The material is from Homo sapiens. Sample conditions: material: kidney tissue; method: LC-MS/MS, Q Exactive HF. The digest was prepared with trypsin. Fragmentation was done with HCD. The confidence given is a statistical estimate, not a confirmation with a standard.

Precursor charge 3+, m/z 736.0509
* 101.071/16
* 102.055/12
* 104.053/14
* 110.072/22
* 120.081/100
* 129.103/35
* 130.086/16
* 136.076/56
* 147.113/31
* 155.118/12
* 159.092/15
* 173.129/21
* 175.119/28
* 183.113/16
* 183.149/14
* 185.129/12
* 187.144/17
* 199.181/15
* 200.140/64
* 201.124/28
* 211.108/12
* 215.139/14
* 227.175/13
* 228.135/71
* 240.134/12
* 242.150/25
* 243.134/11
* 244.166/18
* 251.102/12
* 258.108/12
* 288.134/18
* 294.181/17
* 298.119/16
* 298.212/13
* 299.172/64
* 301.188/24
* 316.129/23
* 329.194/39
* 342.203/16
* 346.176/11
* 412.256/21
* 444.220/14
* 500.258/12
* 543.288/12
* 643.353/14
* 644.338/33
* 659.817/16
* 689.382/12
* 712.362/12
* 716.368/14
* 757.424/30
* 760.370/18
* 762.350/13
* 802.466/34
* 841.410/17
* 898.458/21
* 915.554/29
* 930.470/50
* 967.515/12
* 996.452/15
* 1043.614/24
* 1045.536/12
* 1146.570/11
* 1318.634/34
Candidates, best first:
- NLAILYSIGDTFSVHEAIDK: very high
PTMs: none
Share of listed intensity explained: 55%
Protein match: HEAT repeat-containing protein 5A (HEATR5A, Q86XA9)
Protein positions: 75-94
Precursor neutral mass: 2205.131 Da
Fragment ions: Imm-E = 102.055, Imm-H = 110.072, Imm-F = 120.081, y1-H2O = 129.103, y1-NH3 = 130.086, Imm-Y = 136.076, y1 = 147.113, internal SI-CO = 173.129, internal SI-H2O = 183.113, internal LA = 185.129, internal IL-CO = 199.181, a2 = 200.140, internal SI = 201.124, b2-NH3 = 211.108, internal IL = 227.175, b2 = 228.135, internal YS = 251.102, internal LAI = 298.212, b3 = 299.172, b4 = 412.256, y12(2+) = 659.817, y6 = 712.362, y13(2+) = 716.368, b7-H2O = 757.424, y15(2+) = 841.410, y8 = 898.458, y9 = 1045.536, y10 = 1146.570, y12 = 1318.634